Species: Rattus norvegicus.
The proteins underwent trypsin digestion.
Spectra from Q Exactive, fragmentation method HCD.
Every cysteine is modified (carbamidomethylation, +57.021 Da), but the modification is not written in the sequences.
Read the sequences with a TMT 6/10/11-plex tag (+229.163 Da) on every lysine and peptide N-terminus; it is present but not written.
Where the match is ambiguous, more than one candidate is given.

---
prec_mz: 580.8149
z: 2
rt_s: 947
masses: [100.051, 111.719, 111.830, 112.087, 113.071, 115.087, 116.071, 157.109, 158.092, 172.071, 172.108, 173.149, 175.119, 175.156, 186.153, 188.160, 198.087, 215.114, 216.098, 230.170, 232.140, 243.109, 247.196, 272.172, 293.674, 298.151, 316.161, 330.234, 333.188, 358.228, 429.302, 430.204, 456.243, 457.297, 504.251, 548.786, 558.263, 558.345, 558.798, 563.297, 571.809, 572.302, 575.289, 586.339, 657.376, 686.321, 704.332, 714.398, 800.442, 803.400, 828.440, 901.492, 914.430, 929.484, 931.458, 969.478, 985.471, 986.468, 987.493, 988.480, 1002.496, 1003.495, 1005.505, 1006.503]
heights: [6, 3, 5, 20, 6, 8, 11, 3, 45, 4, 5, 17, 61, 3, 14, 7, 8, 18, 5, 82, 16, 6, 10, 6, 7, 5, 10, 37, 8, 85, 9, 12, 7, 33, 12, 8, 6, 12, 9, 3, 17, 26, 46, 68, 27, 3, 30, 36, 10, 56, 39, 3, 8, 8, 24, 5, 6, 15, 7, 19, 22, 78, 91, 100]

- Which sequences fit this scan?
  1. QVEAGNTGR | confident, 99%

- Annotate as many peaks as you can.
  [(175.119, "y1"), (232.140, "y2"), (333.188, "y3"), (504.251, "y5"), (575.289, "y6"), (704.332, "y7"), (803.400, "y8"), (358.228, "b1"), (457.297, "b2"), (586.339, "b3"), (657.376, "b4"), (714.398, "b5"), (828.440, "b6"), (929.484, "b7"), (157.109, "y1-H2O"), (158.092, "y1-NH3"), (215.114, "y2-NH3"), (316.161, "y3-NH3"), (430.204, "y4-NH3"), (558.263, "y6-NH3"), (686.321, "y7-H2O"), (969.478, "b8-NH3"), (330.234, "a1"), (429.302, "a2"), (558.345, "a3"), (800.442, "a6"), (901.492, "a7"), (571.809, "p-H2O++"), (572.302, "p-NH3++"), (172.071, "int. GN"), (198.087, "int. NT-H2O"), (216.098, "int. NT"), (243.109, "int. AGN"), (112.087, "imm(R-NH3)"), (230.170, "cleaved tag")]

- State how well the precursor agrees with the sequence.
  Calc. m/z 580.8147, error +0.4 ppm.

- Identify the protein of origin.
  Epidermal growth factor receptor pathway substrate 15 (Eps15, A0A8I5YC99), residues 25 to 33.

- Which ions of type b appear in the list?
  b1, b2, b3, b4, b5, b6 and b7.

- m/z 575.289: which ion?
  mz=575.289; ion=y6; description=the last 6 residues (AGNTGR), charge 1+